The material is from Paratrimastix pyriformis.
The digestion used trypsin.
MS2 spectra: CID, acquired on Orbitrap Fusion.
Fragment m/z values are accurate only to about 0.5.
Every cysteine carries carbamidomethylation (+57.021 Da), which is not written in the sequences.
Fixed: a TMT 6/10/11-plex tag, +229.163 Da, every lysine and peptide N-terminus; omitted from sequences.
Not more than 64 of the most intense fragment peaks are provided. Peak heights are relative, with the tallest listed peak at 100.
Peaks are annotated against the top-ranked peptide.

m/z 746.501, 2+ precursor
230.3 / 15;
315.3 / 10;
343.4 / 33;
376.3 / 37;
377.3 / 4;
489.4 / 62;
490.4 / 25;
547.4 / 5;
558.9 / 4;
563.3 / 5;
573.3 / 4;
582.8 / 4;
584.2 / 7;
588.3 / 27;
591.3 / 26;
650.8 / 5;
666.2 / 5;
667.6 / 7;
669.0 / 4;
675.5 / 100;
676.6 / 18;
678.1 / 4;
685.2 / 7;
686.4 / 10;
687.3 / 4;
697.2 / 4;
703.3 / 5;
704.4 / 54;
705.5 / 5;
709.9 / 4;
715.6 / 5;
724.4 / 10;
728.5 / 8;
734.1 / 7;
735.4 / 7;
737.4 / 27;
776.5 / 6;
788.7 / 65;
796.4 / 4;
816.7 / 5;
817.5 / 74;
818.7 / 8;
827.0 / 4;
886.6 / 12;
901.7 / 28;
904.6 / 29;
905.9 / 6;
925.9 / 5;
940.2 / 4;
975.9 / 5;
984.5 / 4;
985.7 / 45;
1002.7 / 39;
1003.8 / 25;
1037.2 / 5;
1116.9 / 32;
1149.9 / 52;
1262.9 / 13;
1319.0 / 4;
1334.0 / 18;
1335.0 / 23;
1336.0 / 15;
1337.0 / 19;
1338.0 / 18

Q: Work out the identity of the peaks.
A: y4 675.5, b5 817.5, y5 788.7, y2 489.4, b4 704.4, y8 1149.9, b7-H2O or y7-NH3 985.7, y7 1002.7, y1 376.3, b1 343.4, b8 1116.9, b6 904.6, y6 901.7, y3 588.3, p-H2O^2 737.4, b3 591.3, y4 isotope 676.6, b6-H2O 886.6, b4-H2O 686.4, a1 315.3, b5 isotope 818.7, b4 isotope 705.5, a3 563.3, y1 isotope 377.3, b3-H2O 573.3, b4-H2O isotope 687.3

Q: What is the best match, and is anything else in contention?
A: LFTLISVLK (99%)